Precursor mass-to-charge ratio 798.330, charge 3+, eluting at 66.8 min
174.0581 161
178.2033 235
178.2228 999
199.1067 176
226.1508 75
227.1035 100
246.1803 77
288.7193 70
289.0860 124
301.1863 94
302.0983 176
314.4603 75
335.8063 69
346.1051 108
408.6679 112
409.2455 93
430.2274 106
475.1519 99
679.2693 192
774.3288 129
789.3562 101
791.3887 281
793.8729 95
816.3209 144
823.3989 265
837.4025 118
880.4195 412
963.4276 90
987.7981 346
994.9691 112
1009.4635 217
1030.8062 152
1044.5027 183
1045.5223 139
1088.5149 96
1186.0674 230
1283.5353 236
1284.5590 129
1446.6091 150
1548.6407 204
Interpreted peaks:
174.0581: b1
246.1803: y2
289.0860: b2
302.0983: internal DGE
346.1051: b3
409.2455: y3
475.1519: b4
774.3288: y14++
823.3989: y7
880.4195: y8
1009.4635: y9
1283.5353: y12
1446.6091: y13
Candidate sequences:
#1 [+42.0106]-MDGEEK[+114.0429]TYGGC[+57.0215]EGPDAMYVK: 0.99
Monoisotopic mass: 2391.9657 Da; Share of listed intensity explained: 32%; Bonds covered: 12 of 19; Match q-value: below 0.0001; Protein's organism: Homo sapiens; Observed mass: 2391.968 Da; Stretches of unproven order: E5-K6, G9-C11, P14-M17, V19-K20

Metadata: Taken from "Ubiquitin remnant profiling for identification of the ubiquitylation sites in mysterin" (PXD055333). Biological source: Homo sapiens. Recorded for this sample: strain: HEK293T; material: cells; genotype: mysterin RING finger and RZ finger mutant (H4014N/H4509A) overexpression; extract: K-ε-GG ubiquitin remnant peptide enrichment. The sample was digested using trypsin. Mass spectrometer Orbitrap Fusion Lumos, fragmentation HCD.